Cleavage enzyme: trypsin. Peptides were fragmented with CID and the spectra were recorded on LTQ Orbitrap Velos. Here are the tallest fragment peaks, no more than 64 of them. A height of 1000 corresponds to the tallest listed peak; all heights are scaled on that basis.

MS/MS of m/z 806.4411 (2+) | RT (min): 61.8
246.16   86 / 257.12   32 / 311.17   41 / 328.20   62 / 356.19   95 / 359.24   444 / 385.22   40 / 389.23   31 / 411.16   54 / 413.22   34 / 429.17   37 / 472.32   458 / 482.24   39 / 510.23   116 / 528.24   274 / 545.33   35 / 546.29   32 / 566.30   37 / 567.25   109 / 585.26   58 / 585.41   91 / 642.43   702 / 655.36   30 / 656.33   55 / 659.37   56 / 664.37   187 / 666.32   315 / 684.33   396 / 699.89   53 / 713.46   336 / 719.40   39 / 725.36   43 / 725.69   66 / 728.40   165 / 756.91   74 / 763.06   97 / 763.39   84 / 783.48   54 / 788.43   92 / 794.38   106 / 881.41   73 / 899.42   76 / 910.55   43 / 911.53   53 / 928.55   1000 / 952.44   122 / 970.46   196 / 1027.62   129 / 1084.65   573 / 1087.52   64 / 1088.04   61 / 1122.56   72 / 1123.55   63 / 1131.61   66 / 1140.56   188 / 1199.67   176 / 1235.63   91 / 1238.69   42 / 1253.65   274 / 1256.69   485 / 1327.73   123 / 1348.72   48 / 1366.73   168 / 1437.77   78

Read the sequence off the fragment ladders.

The precursor sits at m/z 806.4411 with charge 2+, so the neutral mass is 1610.868 Da.

Take water plus a proton (19.018) as the start and read the y series from the C-terminus:
y2 246.16: +227.14 = a gap (could be A + R, or L/I + N, or Q + V, in either order)
y3 359.24: +113.08 = L/I
y4 472.32: +113.08 = L/I
y5 585.41: +113.09 = L/I
y6 642.43: +57.02 = G
y7 713.46: +71.03 = A
y9 928.55: +215.09 = a gap (could be N + T, or Q + S, in either order)
y10 1027.62: +99.07 = V
y11 1084.65: +57.03 = G
y12 1199.67: +115.02 = D
y13 1256.69: +57.02 = G
y14 1327.73: +71.04 = A
Remainder from the last y ion to MH+: 284.14 = a gap (could be F + H, or Q + R, in either order)

b series (read from the N-terminus; start 1.007, a proton):
b ion 356.19: +355.18 = unidentified residues
b ion 413.22: +57.03 = G
b ion 528.24: +115.02 = D
b ion 585.26: +57.02 = G
b ion 684.33: +99.07 = V
b ion 899.42: +215.09 = a gap (could be N + T, or Q + S, in either order)
b ion 970.46: +71.04 = A
b ion 1140.56: +170.10 = a gap (could be A + V, or G + L/I, in either order)
b ion 1253.65: +113.09 = L/I
b ion 1366.73: +113.08 = L/I
b ion 1437.77: +71.04 = A
From the end of the b ladder to the whole peptide (MH+, less water): 156.09 = R

That gives {284.14}AGDGV{215.09}AGLLLAR; these steps do not settle the rest. L stands for leucine or isoleucine, which have the same mass.

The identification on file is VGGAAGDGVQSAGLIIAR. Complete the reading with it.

- VGGA: calculated 284.148, observed 284.14
- QS: calculated 215.091, observed 215.09
The peptide's calculated mass is 1610.874 Da.

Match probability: 0.99
Annotation: [(928.55, "y9"), (642.43, "y6"), (1084.65, "y11"), (1256.69, "y13"), (472.32, "y4"), (359.24, "y3"), (684.33, "b9"), (713.46, "y7"), (666.32, "b9-H2O"), (528.24, "b7"), (1253.65, "b15"), (970.46, "b12"), (1140.56, "b14"), (664.37, "y14++"), (1199.67, "y12"), (1366.73, "b16"), (728.40, "y16++"), (1027.62, "y10"), (1327.73, "y14"), (952.44, "b12-H2O"), (510.23, "b7-H2O"), (567.25, "b8-H2O"), (794.38, "b10-H2O"), (356.19, "b5"), (585.41, "y5"), (1235.63, "b15-H2O"), (246.16, "y2"), (1437.77, "b17"), (899.42, "b11"), (756.91, "y17++"), (881.41, "b11-H2O"), (328.20, "a5"), (585.26, "b8"), (656.33, "a9"), (783.48, "y8-NH3"), (911.53, "y9-NH3"), (699.89, "y15++"), (1348.72, "b16-H2O"), (910.55, "y9-H2O"), (1238.69, "y13-H2O"), (385.22, "a6"), (719.40, "y16-H2O++"), (413.22, "b6"), (257.12, "internal-GGAA"), (655.36, "y14-H2O++")]